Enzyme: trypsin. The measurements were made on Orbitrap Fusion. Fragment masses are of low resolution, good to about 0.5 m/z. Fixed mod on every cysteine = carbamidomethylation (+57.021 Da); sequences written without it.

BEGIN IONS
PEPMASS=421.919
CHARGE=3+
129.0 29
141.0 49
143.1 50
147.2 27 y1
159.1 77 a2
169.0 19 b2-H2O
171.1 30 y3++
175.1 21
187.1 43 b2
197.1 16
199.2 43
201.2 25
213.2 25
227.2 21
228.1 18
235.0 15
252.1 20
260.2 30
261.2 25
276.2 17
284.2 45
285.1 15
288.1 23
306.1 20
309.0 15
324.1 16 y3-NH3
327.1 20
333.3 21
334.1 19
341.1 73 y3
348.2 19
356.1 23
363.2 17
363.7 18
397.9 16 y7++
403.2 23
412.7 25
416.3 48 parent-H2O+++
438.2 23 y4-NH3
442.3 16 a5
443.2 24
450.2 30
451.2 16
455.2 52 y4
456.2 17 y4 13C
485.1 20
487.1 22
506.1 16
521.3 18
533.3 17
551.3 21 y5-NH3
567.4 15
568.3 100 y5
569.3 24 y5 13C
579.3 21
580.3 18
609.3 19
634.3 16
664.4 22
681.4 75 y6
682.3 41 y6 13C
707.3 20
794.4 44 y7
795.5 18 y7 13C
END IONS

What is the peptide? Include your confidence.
{"GEIGIILINHGK": "near certain"}

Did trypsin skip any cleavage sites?
No site was missed.

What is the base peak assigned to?
The ion y5 accounts for m/z 568.3: the last 5 residues (INHGK), charge 1+.

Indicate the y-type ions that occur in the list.
y1, y3, y4, y5, y6 and y7.

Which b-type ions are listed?
b2.